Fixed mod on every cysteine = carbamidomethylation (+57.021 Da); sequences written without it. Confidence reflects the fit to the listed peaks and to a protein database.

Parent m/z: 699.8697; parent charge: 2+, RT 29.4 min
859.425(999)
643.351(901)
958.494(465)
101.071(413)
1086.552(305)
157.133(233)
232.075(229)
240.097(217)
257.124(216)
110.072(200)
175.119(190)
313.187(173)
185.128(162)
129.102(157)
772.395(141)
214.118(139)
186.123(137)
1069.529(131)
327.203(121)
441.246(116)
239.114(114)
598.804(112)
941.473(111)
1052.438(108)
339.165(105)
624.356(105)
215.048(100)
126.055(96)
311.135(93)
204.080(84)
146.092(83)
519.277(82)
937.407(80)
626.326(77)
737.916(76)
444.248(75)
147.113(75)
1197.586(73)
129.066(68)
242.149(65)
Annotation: {"859.425": "y8", "643.351": "y6", "958.494": "y9", "101.071": "imm Q", "1086.552": "y10", "157.133": "a2", "257.124": "int. QQ", "175.119": "y1", "313.187": "b3", "185.128": "b2", "772.395": "y7", "1069.529": "y10-NH3", "441.246": "b4", "598.804": "y11-H2O 2+", "941.473": "y9-NH3", "626.326": "y6-NH3", "1197.586": "y11-NH3", "242.149": "int. LQ"}
Sequences that fit:
1) ALQQVSEPQAATR [confident, 99%]
Formula: C58H99N19O21
Calculated mass: 1397.7263 Da
Mass error: -1.0 ppm
Bond coverage: 7 of 12
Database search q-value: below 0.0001
Precursor neutral mass: 1397.725 Da
Residues whose order the peaks leave open: A1-L2, P8-T12

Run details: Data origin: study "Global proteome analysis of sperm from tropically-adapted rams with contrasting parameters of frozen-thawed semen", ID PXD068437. Sample origin: Ovis aries. The sample: strain: hair sheep. Proteins were subjected to digestion with trypsin. Source instrument: Q Exactive Plus.